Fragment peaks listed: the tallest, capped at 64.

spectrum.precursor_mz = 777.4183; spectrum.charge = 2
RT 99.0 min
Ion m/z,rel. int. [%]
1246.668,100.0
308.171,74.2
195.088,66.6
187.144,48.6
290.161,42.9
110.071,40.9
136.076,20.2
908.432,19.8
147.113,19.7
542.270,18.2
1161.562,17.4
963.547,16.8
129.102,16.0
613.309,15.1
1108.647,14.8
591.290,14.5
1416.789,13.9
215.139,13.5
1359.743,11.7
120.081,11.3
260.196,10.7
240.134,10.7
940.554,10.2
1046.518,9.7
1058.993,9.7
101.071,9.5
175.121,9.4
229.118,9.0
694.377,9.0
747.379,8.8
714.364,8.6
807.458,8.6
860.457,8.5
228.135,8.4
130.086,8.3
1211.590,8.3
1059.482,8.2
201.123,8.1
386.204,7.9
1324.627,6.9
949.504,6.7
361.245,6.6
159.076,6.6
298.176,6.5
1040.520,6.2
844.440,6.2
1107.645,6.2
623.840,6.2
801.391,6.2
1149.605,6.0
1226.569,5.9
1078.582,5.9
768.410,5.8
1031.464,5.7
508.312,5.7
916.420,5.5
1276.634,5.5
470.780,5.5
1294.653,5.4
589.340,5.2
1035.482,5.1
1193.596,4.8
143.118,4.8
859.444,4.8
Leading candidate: HGLPADGVLGEFTLK
Confidence: confident, 99%
Lower-ranked matches: none
Modified residues: none
Elemental formula: C71H112N18O21
Theoretical neutral mass: 1552.8249 Da
Precursor mass error: -1.9 ppm
Explained intensity: 66%
Cleavages seen: 12 of 14
Residues the ladder does not order: G7-V8, G10-E11
Matched peaks: 110.071 is imm(H); 120.081 is imm(F); 129.102 is y1-H2O; 130.086 is y1-NH3; 147.113 is y1; 187.144 is int(TL-CO); 195.088 is b2; 215.139 is int(TL); 260.196 is y2; 290.161 is b3-H2O; 308.171 is b3; 361.245 is y3; 508.312 is y4; 591.290 is b6; 623.840 is y12(2+); 694.377 is y6; 747.379 is b8; 768.410 is parent-H2O(2+); 807.458 is y7; 860.457 is b9; 963.547 is y9; 1046.518 is b11; 1078.582 is y10; 1149.605 is y11; 1193.596 is b12; 1246.668 is y12; 1276.634 is b13-H2O; 1294.653 is b13; 1359.743 is y13; 1416.789 is y14

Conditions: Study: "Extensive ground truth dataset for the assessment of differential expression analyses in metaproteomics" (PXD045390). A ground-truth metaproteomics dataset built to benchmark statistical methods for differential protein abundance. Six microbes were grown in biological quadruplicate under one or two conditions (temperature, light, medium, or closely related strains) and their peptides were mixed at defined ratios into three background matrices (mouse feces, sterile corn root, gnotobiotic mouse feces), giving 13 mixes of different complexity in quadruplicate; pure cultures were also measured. The proteins underwent trypsin digestion. Note that the data were acquired on Orbitrap Exploris 480 with HCD fragmentation.